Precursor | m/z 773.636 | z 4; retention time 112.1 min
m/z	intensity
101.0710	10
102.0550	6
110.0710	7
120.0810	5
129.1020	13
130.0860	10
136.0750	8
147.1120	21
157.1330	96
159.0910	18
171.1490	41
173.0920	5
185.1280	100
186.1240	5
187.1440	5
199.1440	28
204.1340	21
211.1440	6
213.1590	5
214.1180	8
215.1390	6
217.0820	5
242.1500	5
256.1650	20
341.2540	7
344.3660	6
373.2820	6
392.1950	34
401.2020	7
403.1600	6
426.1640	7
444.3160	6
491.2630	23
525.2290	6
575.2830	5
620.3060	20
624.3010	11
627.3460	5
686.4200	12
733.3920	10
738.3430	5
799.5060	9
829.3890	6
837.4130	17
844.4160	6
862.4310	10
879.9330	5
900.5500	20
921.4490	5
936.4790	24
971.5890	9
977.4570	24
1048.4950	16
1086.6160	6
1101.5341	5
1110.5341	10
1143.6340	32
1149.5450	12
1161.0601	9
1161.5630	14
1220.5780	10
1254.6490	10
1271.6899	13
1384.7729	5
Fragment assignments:
y1 +K	147.1120
y2 +G	204.1340
y4 +GM	392.1950
y5 +V	491.2630
y6 +E	620.3060
y7 +L	733.3920
y8 +E	862.4310
y9 +D	977.4570
y10 +A	1048.4950
y11 +T	1149.5450
y12 +A	1220.5780
y21(2+)	1110.5341
y22(2+) +T	1161.0601
b2 +LA	185.1280
b3 +A	256.1650
b17(2+)	936.4790
y1-18	129.1020
y1-17	130.0860
y2-18	186.1240
y8-18	844.4160
y21-18(2+)	1101.5341
a2	157.1330
internal-TA	173.0920
internal-IT-28	187.1440
internal-NV	214.1180
internal-IT	215.1390
internal-TD	217.0820
internal-IQ	242.1500
internal-AITD	401.2020
internal-TDW	403.1600
imm. Q	101.0710
imm. E	102.0550
imm. H	110.0710
imm. W	159.0910
y22(2+) iso1	1161.5630
Call: LAAITDWTAENVHHAIQATADELEVGMGK
Confidence: confident, 99%
From protein: Glutamate--tRNA ligase (gltX, Q8XBN2); Observed mass: 3090.515 Da; Order taken from the database: L1-A2, I4-W7, A9-Q17, G26-M27
Probable second peptide in the scan: VVYDFVNVIQGDATLNQALIK (3+), giving b2 199.1440, y3 373.2820, y4 444.3160, b5 624.3010, y6 686.4200, y7 799.5060, b7 837.4130, y8 900.5500, y9 971.5890, y10 1086.6160, y11 1143.6340, y12 1271.6899, y13 1384.7729

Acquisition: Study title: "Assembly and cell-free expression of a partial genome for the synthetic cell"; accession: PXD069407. Sample details: material: cell-free expression reaction (PURE system); time: 16 h at 37 °C; extract: tryptic digest. Protease for the digest: trypsin. Mass spectrometer: Q Exactive.